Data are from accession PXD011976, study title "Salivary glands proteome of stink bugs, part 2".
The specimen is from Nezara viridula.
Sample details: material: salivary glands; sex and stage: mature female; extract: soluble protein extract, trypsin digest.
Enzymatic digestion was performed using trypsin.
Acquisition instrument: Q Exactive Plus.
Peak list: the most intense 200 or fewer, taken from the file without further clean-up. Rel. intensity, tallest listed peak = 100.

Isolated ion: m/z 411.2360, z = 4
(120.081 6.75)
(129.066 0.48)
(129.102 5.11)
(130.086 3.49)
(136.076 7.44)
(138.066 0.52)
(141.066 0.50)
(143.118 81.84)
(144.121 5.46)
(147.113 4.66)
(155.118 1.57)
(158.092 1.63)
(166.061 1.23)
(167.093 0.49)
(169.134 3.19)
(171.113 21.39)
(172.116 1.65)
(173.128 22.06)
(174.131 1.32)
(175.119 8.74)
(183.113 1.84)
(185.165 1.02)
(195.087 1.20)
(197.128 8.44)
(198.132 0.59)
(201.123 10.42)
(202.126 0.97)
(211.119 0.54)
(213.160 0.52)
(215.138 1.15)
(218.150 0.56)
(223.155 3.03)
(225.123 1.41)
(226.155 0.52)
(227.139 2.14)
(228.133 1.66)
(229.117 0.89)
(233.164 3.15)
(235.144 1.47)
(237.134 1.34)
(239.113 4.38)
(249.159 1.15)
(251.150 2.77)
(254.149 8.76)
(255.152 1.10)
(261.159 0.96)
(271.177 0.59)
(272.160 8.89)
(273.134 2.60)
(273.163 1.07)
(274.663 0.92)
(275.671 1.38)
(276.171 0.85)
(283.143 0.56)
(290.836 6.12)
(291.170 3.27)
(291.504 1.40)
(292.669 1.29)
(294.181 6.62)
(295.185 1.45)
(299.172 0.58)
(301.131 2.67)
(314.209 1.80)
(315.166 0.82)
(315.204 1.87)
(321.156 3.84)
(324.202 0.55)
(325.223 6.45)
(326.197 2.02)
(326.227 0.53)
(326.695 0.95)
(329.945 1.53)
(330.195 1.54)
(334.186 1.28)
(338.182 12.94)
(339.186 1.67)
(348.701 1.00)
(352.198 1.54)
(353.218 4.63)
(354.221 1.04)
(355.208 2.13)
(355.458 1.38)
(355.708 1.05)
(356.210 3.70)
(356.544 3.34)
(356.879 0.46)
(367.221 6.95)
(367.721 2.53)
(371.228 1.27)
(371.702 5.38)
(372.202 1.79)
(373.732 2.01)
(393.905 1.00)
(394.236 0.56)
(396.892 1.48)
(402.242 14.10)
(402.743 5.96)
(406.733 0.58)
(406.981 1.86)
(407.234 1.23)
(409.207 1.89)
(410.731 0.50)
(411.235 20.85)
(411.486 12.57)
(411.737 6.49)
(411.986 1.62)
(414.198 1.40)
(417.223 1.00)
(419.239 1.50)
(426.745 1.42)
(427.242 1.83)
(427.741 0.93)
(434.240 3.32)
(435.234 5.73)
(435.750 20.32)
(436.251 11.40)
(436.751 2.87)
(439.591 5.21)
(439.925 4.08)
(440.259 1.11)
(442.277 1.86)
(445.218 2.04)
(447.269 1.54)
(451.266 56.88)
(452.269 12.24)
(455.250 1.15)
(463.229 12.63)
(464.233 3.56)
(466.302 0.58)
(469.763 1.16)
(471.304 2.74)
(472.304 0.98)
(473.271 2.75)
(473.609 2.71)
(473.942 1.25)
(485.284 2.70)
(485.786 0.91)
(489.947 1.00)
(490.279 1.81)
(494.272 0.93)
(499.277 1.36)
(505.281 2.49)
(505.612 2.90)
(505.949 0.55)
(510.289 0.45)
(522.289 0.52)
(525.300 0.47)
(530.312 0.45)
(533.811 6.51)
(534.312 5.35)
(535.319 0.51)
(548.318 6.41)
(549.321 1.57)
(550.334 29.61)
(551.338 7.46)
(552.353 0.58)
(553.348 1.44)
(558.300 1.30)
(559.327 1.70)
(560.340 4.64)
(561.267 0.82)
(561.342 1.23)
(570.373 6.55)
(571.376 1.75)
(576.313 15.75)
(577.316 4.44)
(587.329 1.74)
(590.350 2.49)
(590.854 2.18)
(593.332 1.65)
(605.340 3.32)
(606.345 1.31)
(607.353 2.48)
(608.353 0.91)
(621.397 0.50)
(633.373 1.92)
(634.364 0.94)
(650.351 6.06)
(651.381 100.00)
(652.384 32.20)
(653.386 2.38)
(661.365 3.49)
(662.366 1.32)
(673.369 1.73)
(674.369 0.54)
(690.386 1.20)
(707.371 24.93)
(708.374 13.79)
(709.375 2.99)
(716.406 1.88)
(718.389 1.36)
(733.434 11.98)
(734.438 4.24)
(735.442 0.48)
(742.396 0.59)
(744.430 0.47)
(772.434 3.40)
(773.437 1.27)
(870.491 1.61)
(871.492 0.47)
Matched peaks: 129.102 is y1-18, 130.086 is y1-17, 136.076 is Imm-Y, 147.113 is y1, 197.128 is a2, 198.132 is a2 M+1, 201.123 is y2-17, 202.126 is y2-17 M+1, 218.150 is y2, 225.123 is b2, 290.836 is y7(3+), 291.170 is y7(3+) M+1, 291.504 is y7(3+) M+2, 315.204 is y3, 329.945 is y11(4+), 330.195 is y11(4+) M+1, 334.186 is int PVH, 352.198 is int LTH, 355.208 is y12(4+), 355.458 is y12(4+) M+1, 355.708 is y12(4+) M+2, 356.210 is y9(3+), 356.544 is y9(3+) M+1, 356.879 is y9(3+) M+2, 367.221 is y6(2+), 367.721 is y6(2+) M+1, 393.905 is y10(3+), 394.236 is y10(3+) M+1, 406.733 is parent-18(4+), 406.981 is parent-17(4+), 407.234 is parent-17(4+) M+1, 411.235 is parent(4+), 411.486 is parent(4+) M+1, 411.737 is parent(4+) M+2, 411.986 is parent(4+) M+3, 419.239 is int YVR, 435.234 is a4, 435.750 is y7(2+), 436.251 is y7(2+) M+1, 436.751 is y7(2+) M+2, 439.591 is y11(3+), 439.925 is y11(3+) M+1, 440.259 is y11(3+) M+2, 445.218 is b4-18, 447.269 is int HIPV, 455.250 is b8(2+), 463.229 is b4, 464.233 is b4 M+1, 471.304 is y4, 472.304 is y4 M+1, 473.271 is y12(3+), 473.609 is y12(3+) M+1, 473.942 is y12(3+) M+2, 485.284 is y8(2+), 485.786 is y8(2+) M+1, 499.277 is b13(3+), 525.300 is y9-17(2+), 533.811 is y9(2+), 534.312 is y9(2+) M+1, 548.318 is a5, 549.321 is a5 M+1, 553.348 is y5-17, 558.300 is b5-18, 570.373 is y5, 571.376 is y5 M+1, 576.313 is b5, 577.316 is b5 M+1, 590.350 is y10(2+), 590.854 is y10(2+) M+1, 673.369 is b6, 674.369 is b6 M+1, 716.406 is y6-17, 733.434 is y6, 734.438 is y6 M+1, 735.442 is y6 M+2, 772.434 is b7, 773.437 is b7 M+1, 870.491 is y7, 871.492 is y7 M+1
Interpretation: (-17.03)-QLTHIPVHYVRPAK
Confidence: 99%
Modifications: cyclisation to pyroglutamate on the N-terminus | Elemental formula: C77H120N22O18 | Theoretical neutral mass: 1640.9151 Da | Protein: SUEL-type lectin domain-containing protein (NEZAVI_LOCUS14679, A0A9P0HSF6) | Measured neutral mass: 1640.915 Da | Stretches of unproven order: Q1-L2
Probably mixed in: IGGALDFK (2+, m/z 410.73): 171.113 is b2, 228.133 is b3, 294.181 is y2, 299.172 is b4, 409.207 is y3, 522.289 is y4, 593.332 is y5, 650.351 is y6, 707.371 is y7